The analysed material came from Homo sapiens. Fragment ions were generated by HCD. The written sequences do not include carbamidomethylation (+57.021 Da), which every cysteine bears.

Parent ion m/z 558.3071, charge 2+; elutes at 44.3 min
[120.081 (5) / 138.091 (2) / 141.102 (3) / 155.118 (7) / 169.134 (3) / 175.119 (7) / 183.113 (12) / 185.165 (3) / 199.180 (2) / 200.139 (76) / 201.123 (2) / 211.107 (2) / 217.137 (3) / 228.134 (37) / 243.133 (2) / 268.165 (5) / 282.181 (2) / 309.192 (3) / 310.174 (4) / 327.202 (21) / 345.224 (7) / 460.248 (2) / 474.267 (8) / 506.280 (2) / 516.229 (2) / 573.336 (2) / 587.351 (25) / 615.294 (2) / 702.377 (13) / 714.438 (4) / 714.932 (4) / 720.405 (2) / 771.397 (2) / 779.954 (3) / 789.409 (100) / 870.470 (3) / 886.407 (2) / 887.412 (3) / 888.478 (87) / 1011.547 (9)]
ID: NLVSDIEAVR
Reliability: 99%
Next best: none
Modifications: none
Chemical formula: C47H82N14O17
Calculated mass: 1114.5982 Da
Error: +1.3 ppm
Protein's organism: Homo sapiens
Precursor neutral mass: 1114.600 Da
Marked peaks:
[120.081 (5) <n/a> / 138.091 (2) <n/a> / 141.102 (3) <n/a> / 155.118 (7) <n/a> / 169.134 (3) <n/a> / 175.119 (7) <y1> / 183.113 (12) <n/a> / 185.165 (3) <n/a> / 199.180 (2) <n/a> / 200.139 (76) <a2> / 201.123 (2) <n/a> / 211.107 (2) <b2-NH3> / 217.137 (3) <n/a> / 228.134 (37) <b2> / 243.133 (2) <int. IE> / 268.165 (5) <n/a> / 282.181 (2) <n/a> / 309.192 (3) <b3-H2O> / 310.174 (4) <b3-NH3> / 327.202 (21) <b3> / 345.224 (7) <y3> / 460.248 (2) <n/a> / 474.267 (8) <y4> / 506.280 (2) <n/a> / 516.229 (2) <n/a> / 573.336 (2) <n/a> / 587.351 (25) <y5> / 615.294 (2) <n/a> / 702.377 (13) <y6> / 714.438 (4) <n/a> / 714.932 (4) <n/a> / 720.405 (2) <n/a> / 771.397 (2) <n/a> / 779.954 (3) <n/a> / 789.409 (100) <y7> / 870.470 (3) <y8-H2O> / 886.407 (2) <n/a> / 887.412 (3) <n/a> / 888.478 (87) <y8> / 1011.547 (9) <n/a>]